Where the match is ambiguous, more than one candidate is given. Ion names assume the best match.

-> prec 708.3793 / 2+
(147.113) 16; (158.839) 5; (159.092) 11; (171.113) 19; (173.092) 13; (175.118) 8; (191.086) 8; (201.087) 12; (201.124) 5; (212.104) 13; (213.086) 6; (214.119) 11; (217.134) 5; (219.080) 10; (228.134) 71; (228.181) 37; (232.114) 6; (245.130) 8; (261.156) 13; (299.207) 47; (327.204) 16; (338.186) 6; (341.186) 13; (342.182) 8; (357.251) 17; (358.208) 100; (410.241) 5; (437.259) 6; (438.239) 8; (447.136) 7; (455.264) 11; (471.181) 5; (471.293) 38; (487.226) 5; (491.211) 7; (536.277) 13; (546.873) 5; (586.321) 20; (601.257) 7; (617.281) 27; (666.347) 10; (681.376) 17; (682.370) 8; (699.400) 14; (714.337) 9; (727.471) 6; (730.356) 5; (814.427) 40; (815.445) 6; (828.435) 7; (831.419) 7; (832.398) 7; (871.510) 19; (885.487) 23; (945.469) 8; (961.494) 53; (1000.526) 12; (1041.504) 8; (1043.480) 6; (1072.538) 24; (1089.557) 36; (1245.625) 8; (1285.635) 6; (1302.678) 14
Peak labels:
147.11 → y1
261.16 → y2
358.21 → y3
471.29 → y4
586.32 → y5
699.40 → y6
814.43 → y7
961.49 → y8
1089.56 → y9
1302.68 → y12
171.11 → b2
228.13 → b3
327.20 → b4
455.26 → b5
945.47 → b9
341.19 → y3-NH3
682.37 → y6-NH3
1072.54 → y9-NH3
536.28 → y9-H2O^2
1285.64 → y12-NH3
438.24 → b5-NH3
299.21 → a4
212.10 → int(PN)
214.12 → int(GGV)
491.21 → int(FDID)
Peptide candidates:
* LGGVQFDIDLPNK, probability 99%
Calculated monoisotopic mass: 1414.7456 Da | Error: -1.1 ppm | Explained intensity: 62% | Bonds covered: 12 of 12 | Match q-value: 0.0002 | Protein match: Copper transport protein ATOX1 (A0A9L0RWE3) | Measured neutral mass: 1414.744 Da | Order not shown by the fragments: none

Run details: Organism(s): Equus caballus. Sample details: material: spermatozoa (semen pellet). Peptides were generated by digestion with trypsin. Acquisition: HCD on Q Exactive HF.